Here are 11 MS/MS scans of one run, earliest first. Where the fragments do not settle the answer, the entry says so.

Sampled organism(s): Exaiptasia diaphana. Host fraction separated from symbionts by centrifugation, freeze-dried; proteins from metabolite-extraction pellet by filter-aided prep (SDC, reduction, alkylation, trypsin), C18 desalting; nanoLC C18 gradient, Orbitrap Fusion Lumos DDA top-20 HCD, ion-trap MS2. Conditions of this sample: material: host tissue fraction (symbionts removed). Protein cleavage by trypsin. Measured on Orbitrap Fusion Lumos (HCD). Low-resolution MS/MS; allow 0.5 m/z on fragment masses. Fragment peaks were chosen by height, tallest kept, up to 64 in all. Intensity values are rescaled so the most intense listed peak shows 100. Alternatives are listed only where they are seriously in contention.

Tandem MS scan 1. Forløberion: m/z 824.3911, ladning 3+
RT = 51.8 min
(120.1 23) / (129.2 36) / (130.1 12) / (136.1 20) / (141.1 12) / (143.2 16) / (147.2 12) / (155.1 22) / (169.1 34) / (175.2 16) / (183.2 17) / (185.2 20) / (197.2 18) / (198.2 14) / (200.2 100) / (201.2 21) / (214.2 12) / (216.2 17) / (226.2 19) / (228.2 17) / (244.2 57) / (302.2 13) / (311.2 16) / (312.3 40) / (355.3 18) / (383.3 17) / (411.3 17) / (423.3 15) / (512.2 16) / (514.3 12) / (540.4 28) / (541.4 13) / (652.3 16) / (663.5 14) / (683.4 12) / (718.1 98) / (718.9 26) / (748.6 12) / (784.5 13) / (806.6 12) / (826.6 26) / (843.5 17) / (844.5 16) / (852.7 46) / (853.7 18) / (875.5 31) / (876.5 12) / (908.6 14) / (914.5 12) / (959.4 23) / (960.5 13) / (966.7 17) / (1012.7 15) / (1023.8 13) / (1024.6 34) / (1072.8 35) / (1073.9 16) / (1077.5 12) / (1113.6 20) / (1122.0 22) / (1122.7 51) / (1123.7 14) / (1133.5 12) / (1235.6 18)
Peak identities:
200.2: a(2)
244.2: y(2)
852.7: y(14)²⁺
129.2: y(1)-H2O
120.1: immonium F
1122.0: y(19)²⁺
136.1: immonium Y
226.2: y(2)-H2O
355.3: y(3)-H2O
1235.6: y(10) or b(11)
966.7: y(16)²⁺
228.2: b(2)
843.5: y(6)
147.2: y(1)
914.5: y(7)
683.4: y(5)
748.6: y(19)³⁺
1077.5: y(8)
Call: NIPVDVEPQKDGTYAC(+57.02)FYEPK via the M+1 peak [0.99]

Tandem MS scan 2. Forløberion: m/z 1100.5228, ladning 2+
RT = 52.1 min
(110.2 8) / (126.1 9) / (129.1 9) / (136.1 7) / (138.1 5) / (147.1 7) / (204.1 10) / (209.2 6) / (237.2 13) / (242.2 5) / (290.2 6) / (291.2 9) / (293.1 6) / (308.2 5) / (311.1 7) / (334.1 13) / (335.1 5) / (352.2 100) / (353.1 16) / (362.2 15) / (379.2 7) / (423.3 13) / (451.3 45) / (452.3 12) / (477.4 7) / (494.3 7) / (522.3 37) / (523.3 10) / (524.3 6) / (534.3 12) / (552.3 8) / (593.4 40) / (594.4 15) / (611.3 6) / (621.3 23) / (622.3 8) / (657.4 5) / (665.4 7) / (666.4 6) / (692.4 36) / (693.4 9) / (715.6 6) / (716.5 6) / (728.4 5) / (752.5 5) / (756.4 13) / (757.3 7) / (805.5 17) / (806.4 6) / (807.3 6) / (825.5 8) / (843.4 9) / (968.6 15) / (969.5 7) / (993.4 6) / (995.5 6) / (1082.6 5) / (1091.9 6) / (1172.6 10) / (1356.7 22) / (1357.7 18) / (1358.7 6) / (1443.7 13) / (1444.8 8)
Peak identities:
352.2: b(3)
451.3: b(4)
593.4: b(6)
522.3: b(5)
692.4: y(8)
621.3: y(7)
1356.7: y(14)
1357.7: y(14)+i
805.5: y(9)
353.1: b(3)+i
362.2: y(4)
594.4: b(6)+i
968.6: y(10)
423.3: a(4)
1443.7: y(15)
756.4: b(7)
334.1: b(3)-H2O
452.3: b(4)+i
534.3: y(6)
523.3: b(5)+i
204.1: y(2)
1172.6: y(12)
843.4: b(8)
291.2: y(3)
129.1: y(1)-H2O
693.4: y(8)+i
1444.8: y(15)+i
622.3: y(7)+i
110.2: immonium H
825.5: b(8)-H2O
136.1: immonium Y
757.3: b(7)+i
494.3: a(5)
147.1: y(1)
969.5: y(10)+i
477.4: y(5)
806.4: y(9)+i
728.4: a(7)
Call: DVHVAAYSPSGFYIASGDASGK via the M+1 peak [0.99]

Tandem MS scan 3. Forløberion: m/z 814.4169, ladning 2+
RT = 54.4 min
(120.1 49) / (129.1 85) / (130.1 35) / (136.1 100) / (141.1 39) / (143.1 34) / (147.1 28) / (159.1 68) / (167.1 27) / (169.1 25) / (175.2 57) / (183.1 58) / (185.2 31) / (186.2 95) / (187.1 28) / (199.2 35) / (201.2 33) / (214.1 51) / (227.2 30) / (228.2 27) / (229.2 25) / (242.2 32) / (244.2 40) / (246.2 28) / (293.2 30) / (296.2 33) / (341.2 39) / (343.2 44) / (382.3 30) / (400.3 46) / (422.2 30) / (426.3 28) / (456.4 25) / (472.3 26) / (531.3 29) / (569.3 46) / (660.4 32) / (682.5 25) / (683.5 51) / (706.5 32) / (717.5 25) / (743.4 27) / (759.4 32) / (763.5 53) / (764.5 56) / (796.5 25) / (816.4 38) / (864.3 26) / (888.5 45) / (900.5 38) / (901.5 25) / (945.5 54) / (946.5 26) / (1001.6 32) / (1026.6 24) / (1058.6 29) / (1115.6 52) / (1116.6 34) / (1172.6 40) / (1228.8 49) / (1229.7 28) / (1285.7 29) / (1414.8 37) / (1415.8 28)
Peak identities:
186.2: a(2)
175.2: y(1)
945.5: y(7)
214.1: b(2)
683.5: b(6)
343.2: b(3)
1172.6: y(9)
816.4: y(6)
1414.8: y(11)
1058.6: y(8)
531.3: y(4)
1285.7: y(10)
1415.8: y(11)+i
946.5: y(7)+i
717.5: y(5)
456.4: b(4)
Call: NVELNLEVE(+57.02)NLER [0.35]; or NVELNLE(+57.02)VENLER [0.25]; or NVE(+57.02)LNLEVENLER [0.10]; or other [0.30]
Localization is not certain.

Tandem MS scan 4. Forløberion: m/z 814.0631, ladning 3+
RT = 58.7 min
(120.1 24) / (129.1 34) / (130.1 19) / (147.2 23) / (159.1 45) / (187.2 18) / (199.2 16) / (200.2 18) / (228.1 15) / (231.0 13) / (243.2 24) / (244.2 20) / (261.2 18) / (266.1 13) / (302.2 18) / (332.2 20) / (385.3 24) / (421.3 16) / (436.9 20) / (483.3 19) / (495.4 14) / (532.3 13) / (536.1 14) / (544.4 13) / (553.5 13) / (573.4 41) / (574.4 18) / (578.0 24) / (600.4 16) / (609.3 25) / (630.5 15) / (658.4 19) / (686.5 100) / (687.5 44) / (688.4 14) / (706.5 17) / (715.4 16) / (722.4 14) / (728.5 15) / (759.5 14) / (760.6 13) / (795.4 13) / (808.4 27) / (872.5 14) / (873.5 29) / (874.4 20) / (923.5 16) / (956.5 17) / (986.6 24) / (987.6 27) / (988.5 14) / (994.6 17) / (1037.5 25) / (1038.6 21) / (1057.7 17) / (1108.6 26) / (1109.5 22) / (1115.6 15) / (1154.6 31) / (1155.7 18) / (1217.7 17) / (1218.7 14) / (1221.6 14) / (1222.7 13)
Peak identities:
686.5: b(7)
159.1: immonium W
687.5: b(7)+i
573.4: b(6)
129.1: y(1)-H2O
808.4: y(7)
987.6: b(9)
1108.6: y(10)
609.3: y(5)
1037.5: y(9)
243.2: y(2)-H2O
147.2: y(1)
1109.5: y(10)+i
436.9: b(8)²⁺
332.2: y(3)
658.4: a(7)
261.2: y(2)
574.4: b(6)+i
1217.7: b(11)
923.5: y(8)
600.4: b(11)-H2O²⁺
988.5: b(9)+i
1218.7: b(11)+i
495.4: y(4)
872.5: b(8)
1221.6: y(11)
1222.7: y(11)+i
266.1: b(3)
Call: HGAPPLIWDTELANDAQNYANK via the M+2 peak [0.99]

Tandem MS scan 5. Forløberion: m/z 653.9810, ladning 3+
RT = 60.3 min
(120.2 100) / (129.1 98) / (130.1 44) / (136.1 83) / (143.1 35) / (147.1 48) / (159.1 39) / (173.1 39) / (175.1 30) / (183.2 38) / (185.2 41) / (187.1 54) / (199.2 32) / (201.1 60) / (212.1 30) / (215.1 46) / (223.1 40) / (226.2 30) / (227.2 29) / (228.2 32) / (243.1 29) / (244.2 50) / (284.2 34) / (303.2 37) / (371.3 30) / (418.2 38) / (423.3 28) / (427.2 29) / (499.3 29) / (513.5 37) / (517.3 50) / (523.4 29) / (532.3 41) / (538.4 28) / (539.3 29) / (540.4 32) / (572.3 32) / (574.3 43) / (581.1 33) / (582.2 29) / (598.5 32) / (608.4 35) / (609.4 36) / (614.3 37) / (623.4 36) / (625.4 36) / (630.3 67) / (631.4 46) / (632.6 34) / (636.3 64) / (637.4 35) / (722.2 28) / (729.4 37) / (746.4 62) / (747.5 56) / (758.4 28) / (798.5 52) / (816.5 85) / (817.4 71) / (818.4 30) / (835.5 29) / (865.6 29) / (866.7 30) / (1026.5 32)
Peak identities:
120.2: immonium F
816.5: y(7)
630.3: y(5)
746.4: b(6)
244.2: b(2)
517.3: y(4)
532.3: b(4)
418.2: y(3)
303.2: y(2)
729.4: y(6)
572.3: b(10)²⁺
499.3: y(4)-H2O
722.2: b(13)²⁺
Call: DKC(+57.02)QVDPNSVSVLVDHF via the M+1 peak [0.99]

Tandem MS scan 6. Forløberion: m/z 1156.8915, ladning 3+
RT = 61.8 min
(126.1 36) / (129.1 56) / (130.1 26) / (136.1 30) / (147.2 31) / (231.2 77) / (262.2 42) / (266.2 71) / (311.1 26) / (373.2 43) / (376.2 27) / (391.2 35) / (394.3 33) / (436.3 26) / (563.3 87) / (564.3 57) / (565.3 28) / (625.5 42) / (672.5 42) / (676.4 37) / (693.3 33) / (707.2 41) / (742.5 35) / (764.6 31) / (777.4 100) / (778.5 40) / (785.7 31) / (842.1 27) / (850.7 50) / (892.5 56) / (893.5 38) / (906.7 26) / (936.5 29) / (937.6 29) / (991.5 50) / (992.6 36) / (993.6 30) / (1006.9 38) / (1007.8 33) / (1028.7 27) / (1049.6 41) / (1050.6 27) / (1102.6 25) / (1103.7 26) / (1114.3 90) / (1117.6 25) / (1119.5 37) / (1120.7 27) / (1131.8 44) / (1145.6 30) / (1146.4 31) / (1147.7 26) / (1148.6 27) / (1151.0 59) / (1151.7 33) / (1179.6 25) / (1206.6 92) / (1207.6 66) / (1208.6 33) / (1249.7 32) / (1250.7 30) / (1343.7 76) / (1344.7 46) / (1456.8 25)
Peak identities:
777.4: y(7)
1206.6: y(11)
563.3: y(5)
1343.7: y(12)
266.2: b(2)
1207.6: y(11)+i
1151.0: precursor-H2O³⁺
129.1: y(1)-H2O
892.5: y(8)
850.7: b(15)²⁺
991.5: y(9)
1344.7: y(12)+i
1131.8: b(20)²⁺
625.5: b(11)²⁺
262.2: y(2)
672.5: y(12)²⁺
1049.6: b(9)
778.5: y(7)+i
1006.9: b(18)²⁺
893.5: y(8)+i
1119.5: y(10)
676.4: y(6)
992.6: y(9)+i
742.5: b(13)²⁺
391.2: y(3)
693.3: b(6)
394.3: b(3)
1249.7: b(11)
147.2: y(1)
1145.6: y(21)²⁺
136.1: immonium Y
1250.7: b(11)+i
936.5: b(8)
1028.7: y(19)²⁺
1050.6: b(9)+i
1120.7: y(10)+i
376.2: b(3)-H2O
1456.8: y(13)
Call: KHQAVEENIEAYASEIQALHSQVDTLGDEDK via the M+1 peak [0.98]

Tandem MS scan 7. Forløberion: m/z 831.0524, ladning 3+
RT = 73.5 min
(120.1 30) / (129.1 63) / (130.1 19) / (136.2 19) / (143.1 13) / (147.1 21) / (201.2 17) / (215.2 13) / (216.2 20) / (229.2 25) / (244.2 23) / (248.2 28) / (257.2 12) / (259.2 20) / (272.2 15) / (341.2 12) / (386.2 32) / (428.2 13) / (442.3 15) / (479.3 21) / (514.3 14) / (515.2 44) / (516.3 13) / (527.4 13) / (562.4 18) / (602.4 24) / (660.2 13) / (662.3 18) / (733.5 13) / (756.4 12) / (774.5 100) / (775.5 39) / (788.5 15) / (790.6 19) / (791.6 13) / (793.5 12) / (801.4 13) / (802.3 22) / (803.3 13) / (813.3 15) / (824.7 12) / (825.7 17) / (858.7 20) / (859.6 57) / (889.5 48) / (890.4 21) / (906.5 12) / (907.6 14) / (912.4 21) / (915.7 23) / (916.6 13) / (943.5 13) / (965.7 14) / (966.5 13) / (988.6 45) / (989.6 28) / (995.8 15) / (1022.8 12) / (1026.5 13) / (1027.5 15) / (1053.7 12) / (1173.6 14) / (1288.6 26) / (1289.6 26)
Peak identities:
774.5: y(7)
129.1: y(1)-H2O
859.6: b(14)²⁺
889.5: y(8)
988.6: y(9)
515.2: b(4)
386.2: b(3)
120.1: immonium F
248.2: y(2)
989.6: y(9)+i
1289.6: b(10)+i
1288.6: b(10)
229.2: a(2)
602.4: y(11)²⁺
915.7: y(16)²⁺
912.4: b(7)
890.4: y(8)+i
147.1: y(1)
790.6: y(14)²⁺
562.4: y(5)
662.3: b(5)
965.7: b(16)²⁺
1026.5: b(8)
733.5: y(13)²⁺
516.3: b(4)+i
906.5: y(16)-H2O²⁺
1053.7: y(18)²⁺
756.4: y(7)-H2O
257.2: b(2)
1022.8: b(17)²⁺
Call: C(+39.99)LEEFLHNFDSKVDPDNTVTK [0.70]; or other [0.30]

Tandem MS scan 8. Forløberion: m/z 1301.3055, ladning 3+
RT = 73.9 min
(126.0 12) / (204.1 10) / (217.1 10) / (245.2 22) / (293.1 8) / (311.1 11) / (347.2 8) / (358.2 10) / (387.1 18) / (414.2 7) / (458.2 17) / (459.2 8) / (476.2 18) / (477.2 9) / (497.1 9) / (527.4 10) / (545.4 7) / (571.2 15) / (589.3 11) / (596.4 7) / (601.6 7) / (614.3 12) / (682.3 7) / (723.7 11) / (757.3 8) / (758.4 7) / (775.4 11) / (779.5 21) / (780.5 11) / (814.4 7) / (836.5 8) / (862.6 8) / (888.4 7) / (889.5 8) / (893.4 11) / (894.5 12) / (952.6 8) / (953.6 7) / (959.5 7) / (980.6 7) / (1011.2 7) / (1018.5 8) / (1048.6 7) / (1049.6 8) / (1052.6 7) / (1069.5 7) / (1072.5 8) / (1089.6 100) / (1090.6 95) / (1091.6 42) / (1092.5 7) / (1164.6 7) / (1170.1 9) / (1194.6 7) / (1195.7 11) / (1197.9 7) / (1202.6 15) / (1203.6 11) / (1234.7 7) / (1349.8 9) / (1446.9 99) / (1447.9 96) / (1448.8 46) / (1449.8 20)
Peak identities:
1089.6: y(10)
1446.9: y(13)
1447.9: y(13)+i
779.5: y(7)
476.2: b(4)
387.1: b(3)-H2O
458.2: b(4)-H2O
1202.6: y(11)
571.2: b(5)-H2O
589.3: b(5)
775.4: b(6)
1203.6: y(11)+i
893.4: y(8)
780.5: y(7)+i
1349.8: y(12)
497.1: y(9)²⁺
757.3: b(6)-H2O
545.4: y(10)²⁺
959.5: b(8)
888.4: b(7)
682.3: y(6)
Call: EC(+57.02)DAIWLANQNHSALVNDTTTVPFLPVNPAFTSTR via the M+2 peak [0.85]; or other [0.15]

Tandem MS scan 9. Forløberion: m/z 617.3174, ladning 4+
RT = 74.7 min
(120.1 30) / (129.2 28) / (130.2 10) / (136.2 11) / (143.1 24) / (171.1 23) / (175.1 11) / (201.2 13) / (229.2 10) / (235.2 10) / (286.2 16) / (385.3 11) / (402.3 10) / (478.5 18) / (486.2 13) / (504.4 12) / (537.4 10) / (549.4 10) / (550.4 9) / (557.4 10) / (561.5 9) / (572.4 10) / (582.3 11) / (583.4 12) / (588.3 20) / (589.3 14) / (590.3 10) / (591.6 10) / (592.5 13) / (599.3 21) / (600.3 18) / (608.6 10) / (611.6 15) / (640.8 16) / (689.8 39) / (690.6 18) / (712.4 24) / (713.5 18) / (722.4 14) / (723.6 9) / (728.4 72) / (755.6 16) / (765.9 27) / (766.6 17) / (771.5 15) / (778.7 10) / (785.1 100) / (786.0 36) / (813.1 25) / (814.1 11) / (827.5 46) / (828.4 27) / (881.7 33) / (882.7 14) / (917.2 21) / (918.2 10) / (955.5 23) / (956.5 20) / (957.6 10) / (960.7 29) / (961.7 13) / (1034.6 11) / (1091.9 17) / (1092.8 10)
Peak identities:
785.1: y(20)³⁺
728.4: y(18)³⁺
827.5: y(6)
689.8: y(17)³⁺
881.7: y(14)²⁺
120.1: immonium F
960.7: y(16)²⁺
828.4: y(6)+i
813.1: y(13)²⁺
143.1: a(2)
712.4: y(5)
171.1: b(2)
955.5: y(7)
917.2: y(15)²⁺
1091.9: y(18)²⁺
286.2: y(2)-NH3
755.6: y(12)²⁺
136.2: immonium Y
175.1: y(1)
402.3: y(3)
549.4: y(4)
Call: LGLDFSAHDIVDNLKDYFVQR via the M+1 peak [0.99]

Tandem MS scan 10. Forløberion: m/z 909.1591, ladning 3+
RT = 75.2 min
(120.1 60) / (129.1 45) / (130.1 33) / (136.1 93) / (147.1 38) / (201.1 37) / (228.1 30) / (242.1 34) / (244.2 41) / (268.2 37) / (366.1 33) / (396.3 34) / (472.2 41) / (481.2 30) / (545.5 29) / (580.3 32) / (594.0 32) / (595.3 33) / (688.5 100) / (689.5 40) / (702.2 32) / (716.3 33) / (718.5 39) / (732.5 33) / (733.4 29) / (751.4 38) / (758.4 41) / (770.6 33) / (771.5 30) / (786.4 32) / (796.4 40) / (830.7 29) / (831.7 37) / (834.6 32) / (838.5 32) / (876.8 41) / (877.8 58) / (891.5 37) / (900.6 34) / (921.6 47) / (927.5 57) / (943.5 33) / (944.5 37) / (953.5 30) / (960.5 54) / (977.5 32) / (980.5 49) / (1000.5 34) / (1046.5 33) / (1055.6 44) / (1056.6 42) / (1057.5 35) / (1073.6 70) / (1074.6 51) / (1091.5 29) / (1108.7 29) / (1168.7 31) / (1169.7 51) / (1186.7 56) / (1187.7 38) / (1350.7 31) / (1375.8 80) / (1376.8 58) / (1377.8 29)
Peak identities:
688.5: y(12)²⁺
136.1: immonium Y
1375.8: y(12)
1073.6: b(10)
1376.8: y(12)+i
1186.7: b(11)
960.5: b(9)
1074.6: b(10)+i
980.5: y(8)
129.1: y(1)-H2O
1055.6: b(10)-H2O
796.4: y(6)
147.1: y(1)
1187.7: b(11)+i
594.0: b(11)²⁺
1168.7: b(11)-H2O
228.1: b(2)
1108.7: y(9)
1091.5: y(9)-NH3
Call: QVQHPLLSGLLYPGLQALDEEYLK via the M+1 peak [0.90]

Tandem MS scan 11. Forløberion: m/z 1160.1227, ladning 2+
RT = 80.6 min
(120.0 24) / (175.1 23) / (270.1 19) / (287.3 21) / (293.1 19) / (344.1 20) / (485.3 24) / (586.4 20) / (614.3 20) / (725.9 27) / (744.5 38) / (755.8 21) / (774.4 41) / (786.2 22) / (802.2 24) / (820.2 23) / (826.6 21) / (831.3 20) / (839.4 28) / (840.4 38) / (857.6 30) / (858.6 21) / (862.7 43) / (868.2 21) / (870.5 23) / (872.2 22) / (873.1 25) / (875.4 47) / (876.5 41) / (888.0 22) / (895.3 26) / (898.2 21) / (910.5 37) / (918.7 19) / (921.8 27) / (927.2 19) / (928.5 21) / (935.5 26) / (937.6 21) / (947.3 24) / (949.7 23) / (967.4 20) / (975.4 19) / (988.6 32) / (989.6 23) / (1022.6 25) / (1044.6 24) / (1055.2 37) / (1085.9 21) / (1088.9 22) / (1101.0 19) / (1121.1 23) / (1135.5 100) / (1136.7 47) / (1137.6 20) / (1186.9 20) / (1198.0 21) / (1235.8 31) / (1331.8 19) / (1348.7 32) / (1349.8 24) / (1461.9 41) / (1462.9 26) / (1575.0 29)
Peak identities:
1135.5: y(10)
1136.7: y(10)+i
875.4: y(8)
774.4: y(7)
1461.9: y(13)
840.4: b(9)-NH3
744.5: b(8)
988.6: y(9)
1348.7: y(12)
857.6: b(9)
1575.0: y(14)
839.4: b(9)-H2O
1462.9: y(13)+i
485.3: y(4)
1349.8: y(12)+i
120.0: immonium F
989.6: y(9)+i
175.1: y(1)
858.6: b(9)+i
614.3: b(7)-NH3
586.4: y(5)
1331.8: y(12)-NH3
270.1: b(3)-H2O
Call: ADTATGNILLNVFLTSTTPVNR via the M+1 peak [0.90]